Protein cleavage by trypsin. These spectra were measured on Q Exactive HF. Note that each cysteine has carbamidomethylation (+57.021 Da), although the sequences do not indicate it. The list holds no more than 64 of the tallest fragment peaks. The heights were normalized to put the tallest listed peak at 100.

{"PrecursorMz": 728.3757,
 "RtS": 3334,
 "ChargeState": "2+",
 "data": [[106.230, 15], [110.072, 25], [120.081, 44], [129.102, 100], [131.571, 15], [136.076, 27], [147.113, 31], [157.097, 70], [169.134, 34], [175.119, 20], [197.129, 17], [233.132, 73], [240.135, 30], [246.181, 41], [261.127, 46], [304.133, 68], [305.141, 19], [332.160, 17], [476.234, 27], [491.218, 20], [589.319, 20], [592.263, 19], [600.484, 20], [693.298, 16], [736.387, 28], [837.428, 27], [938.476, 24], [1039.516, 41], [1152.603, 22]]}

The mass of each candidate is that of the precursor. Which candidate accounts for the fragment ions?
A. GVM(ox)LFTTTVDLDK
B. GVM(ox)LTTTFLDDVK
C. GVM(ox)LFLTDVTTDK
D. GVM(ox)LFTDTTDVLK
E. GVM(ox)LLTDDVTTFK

B.

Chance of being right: 0.99
Explained peaks: 120.081 = imm. F | 129.102 = a2 | 147.113 = y1 | 157.097 = b2 | 233.132 = int M(ox)L-28 | 240.135 = b3-64 | 246.181 = y2 | 261.127 = int M(ox)L | 304.133 = b3 | 476.234 = y4 | 589.319 = y5 | 736.387 = y6 | 837.428 = y7 | 938.476 = y8 | 1039.516 = y9 | 1152.603 = y10